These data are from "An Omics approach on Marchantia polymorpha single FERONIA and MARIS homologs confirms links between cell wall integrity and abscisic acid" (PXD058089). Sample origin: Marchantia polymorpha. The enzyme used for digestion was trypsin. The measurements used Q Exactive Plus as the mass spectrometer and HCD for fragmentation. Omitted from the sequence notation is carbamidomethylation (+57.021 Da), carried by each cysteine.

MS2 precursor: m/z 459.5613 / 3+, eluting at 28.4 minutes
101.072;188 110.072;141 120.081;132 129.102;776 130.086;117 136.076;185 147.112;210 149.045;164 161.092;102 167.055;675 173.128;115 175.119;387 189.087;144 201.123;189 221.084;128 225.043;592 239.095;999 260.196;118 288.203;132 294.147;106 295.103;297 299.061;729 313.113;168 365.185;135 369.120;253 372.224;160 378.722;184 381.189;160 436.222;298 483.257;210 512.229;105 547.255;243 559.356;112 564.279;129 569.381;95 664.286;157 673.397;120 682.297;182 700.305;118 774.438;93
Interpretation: TAHAMTSLQAAM(+15.99)K 99%
Chemical formula: C56H97N17O19S2 | Error: +2.4 ppm | Backbone bonds with an ion: 8 of 12 | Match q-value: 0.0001 | Protein match: Peptidase M1 leukotriene A4 hydrolase/aminopeptidase C-terminal domain-containing protein (AXG93_3102s1340, A0A176W8A8) | Protein positions: 399-411 | Taxon: Marchantia polymorpha | Measured neutral mass: 1375.662 Da | Residues whose order the peaks leave open: T1-A4, T6-S7
Matched peaks:
101.072	imm Q
110.072	imm H
129.102	y1-H2O+
130.086	y1-NH3+
147.112	y1+
294.147	y2+
365.185	y3+
372.224	y4-CH4SO+
381.189	b4+
436.222	y4+
512.229	b5+
547.255	y5-NH3+
564.279	y5+
682.297	b7-H2O+
700.305	b7+